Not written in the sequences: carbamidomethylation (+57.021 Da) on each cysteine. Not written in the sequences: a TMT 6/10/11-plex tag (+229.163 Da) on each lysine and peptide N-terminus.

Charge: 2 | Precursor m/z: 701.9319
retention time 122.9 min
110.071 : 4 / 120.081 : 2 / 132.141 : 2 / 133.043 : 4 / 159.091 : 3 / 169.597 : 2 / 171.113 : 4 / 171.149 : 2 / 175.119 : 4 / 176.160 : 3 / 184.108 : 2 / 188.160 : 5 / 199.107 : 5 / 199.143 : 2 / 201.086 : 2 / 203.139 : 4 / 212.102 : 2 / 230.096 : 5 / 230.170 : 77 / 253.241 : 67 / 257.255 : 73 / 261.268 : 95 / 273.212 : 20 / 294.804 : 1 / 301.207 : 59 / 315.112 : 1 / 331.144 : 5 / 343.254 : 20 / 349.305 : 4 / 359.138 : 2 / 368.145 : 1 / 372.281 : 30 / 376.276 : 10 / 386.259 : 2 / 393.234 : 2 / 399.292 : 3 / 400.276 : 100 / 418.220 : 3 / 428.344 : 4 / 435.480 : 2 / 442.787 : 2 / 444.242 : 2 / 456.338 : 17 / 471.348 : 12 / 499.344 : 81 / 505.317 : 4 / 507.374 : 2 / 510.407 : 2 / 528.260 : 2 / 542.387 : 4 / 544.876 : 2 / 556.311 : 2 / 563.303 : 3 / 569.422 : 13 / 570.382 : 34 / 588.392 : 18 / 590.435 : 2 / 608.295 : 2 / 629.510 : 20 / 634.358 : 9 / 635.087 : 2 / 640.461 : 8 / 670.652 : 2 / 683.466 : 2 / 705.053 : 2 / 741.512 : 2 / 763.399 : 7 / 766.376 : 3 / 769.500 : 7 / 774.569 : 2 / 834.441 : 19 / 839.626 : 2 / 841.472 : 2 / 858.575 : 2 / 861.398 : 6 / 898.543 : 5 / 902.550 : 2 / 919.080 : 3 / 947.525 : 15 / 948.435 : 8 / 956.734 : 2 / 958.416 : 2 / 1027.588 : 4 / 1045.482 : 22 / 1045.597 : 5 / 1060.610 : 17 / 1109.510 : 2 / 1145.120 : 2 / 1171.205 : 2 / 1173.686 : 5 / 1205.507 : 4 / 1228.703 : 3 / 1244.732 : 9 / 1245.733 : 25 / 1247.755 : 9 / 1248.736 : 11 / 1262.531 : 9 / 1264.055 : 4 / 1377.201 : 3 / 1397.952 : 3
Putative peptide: ILLAEEEK
Estimated confidence: very likely
Alternatives: n/a
PTMs: only the fixed ones
Elemental formula: C58[13C]8H113N11[15N]2O19
Cleavages seen: 7 of 7
Order not shown by the fragments: none
Peak annotations:
cleaved tag: 230.17
b(1): 343.25
y(5): 834.44
b(2): 456.34
y(7): 1060.61
y(6): 947.53
b(3): 569.42
y(1): 376.28
y(3): 634.36
b(4): 640.46
y(4): 763.40
b(5): 769.50
b(6): 898.54
y(2): 505.32
b(7): 1027.59
a(2): 428.34
a(5): 741.51

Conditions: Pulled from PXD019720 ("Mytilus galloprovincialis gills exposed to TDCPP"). The sample was sourced from Mytilus galloprovincialis. Conditions of this sample: run type: fraction series; material: gills; mixed conditions: control, solvent control (acetone) and TDCPP 10 µg/L at 7 and 28 days; extract: high pH reversed-phase peptide fraction; fraction: fraction 4. Proteolytic enzyme: trypsin. The spectra were recorded on LTQ Orbitrap Elite.